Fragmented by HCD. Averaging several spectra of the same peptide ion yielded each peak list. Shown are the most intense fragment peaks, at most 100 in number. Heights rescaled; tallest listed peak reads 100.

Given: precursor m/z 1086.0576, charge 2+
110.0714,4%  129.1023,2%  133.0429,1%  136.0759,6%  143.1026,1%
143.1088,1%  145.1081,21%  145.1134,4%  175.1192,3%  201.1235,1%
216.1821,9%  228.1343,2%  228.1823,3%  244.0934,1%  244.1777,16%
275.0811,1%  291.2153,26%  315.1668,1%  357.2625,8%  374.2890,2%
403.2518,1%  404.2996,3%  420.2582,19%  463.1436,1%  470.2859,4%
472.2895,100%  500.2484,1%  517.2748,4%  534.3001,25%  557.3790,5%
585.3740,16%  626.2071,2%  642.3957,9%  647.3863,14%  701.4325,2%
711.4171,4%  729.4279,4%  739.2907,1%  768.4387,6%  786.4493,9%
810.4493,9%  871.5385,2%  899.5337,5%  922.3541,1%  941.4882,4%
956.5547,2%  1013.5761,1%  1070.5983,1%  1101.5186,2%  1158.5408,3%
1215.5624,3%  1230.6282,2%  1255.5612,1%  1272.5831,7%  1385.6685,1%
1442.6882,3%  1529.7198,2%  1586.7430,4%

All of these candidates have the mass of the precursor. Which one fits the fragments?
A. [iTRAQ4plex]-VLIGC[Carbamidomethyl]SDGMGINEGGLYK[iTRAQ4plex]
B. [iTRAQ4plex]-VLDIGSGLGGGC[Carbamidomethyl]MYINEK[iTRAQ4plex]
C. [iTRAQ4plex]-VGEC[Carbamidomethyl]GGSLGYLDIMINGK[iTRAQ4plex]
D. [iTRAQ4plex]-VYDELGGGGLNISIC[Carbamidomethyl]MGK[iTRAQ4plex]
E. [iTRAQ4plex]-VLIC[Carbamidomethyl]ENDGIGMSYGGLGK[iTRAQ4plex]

Select B ([iTRAQ4plex]-VLDIGSGLGGGC[Carbamidomethyl]MYINEK[iTRAQ4plex]). Count the b and y ions that match: 4 for A, 26 for B, 2 for C, 2 for D and 3 for E.

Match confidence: firm
Fragment assignments: 133.0429 imm. C(cam) | 136.0759 imm. Y | 145.1081 tag ion | 216.1821 a(1) | 228.1343 internal-IN | 244.0934 internal-NE | 244.1777 b(1) | 275.0811 internal-GGC[Carbamidomethyl] | 291.2153 y(1) | 315.1668 internal-IGSG | 357.2625 b(2) | 420.2582 y(2) | 472.2895 b(3) | 517.2748 y(3)-NH3 | 534.3001 y(3) | 557.3790 a(4) | 585.3740 b(4) | 642.3957 b(5) | 647.3863 y(4) | 701.4325 a(6) | 711.4171 b(6)-H2O | 729.4279 b(6) | 768.4387 b(7)-H2O | 786.4493 b(7) | 810.4493 y(5) | 871.5385 a(8) | 899.5337 b(8) | 941.4882 y(6) | 956.5547 b(9) | 1013.5761 b(10) | 1070.5983 b(11) | 1101.5186 y(7) | 1158.5408 y(8) | 1215.5624 y(9) | 1230.6282 b(12) | 1255.5612 y(10)-NH3 | 1272.5831 y(10) | 1385.6685 y(11) | 1442.6882 y(12) | 1529.7198 y(13) | 1586.7430 y(14)